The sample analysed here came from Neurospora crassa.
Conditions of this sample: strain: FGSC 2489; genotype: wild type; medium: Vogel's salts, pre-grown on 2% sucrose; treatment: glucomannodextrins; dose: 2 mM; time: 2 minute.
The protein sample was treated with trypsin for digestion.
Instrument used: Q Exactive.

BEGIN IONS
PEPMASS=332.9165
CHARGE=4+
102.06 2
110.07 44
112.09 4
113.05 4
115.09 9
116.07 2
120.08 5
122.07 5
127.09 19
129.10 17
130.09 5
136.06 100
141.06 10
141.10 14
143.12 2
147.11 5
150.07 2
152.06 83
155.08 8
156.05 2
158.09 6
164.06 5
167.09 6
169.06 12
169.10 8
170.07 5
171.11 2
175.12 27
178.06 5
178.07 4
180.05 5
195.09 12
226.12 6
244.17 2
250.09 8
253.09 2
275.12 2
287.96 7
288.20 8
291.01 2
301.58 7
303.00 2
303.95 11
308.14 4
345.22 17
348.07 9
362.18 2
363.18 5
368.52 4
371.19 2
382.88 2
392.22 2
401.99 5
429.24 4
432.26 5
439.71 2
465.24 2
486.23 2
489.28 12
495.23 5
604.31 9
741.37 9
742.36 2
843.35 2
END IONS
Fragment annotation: 110.07 [immonium H] | 175.12 [y1] | 127.09 [a2] | 345.22 [y3] | 489.28 [y5] | 604.31 [y6] | 741.37 [y7] | 288.20 [y2] | 155.08 [b2] | 158.09 [y1-NH3] | 226.12 [b3] | 495.23 [y9-NH3++] | 432.26 [y4] | 363.18 [b7++] | 112.09 [immonium R-NH3] | 368.52 [y10+++] | 362.18 [y7-H2O++] | 439.71 [y8++] | 371.19 [y7++]
Rank 1: GPAPQHHDGSGLR [0.99]
Modifications: none
Chemical formula: C55H85N21O18
Calculated mass: 1327.6381 Da
Matched intensity: 32%
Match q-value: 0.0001
Source protein: 6,7-dimethyl-8-ribityllumazine synthase (NCU09371, Q7RVJ3)
Location: 6-18
Species: Neurospora crassa
Measured neutral mass: 1327.637 Da
Order taken from the database: G1-P2, P4-Q5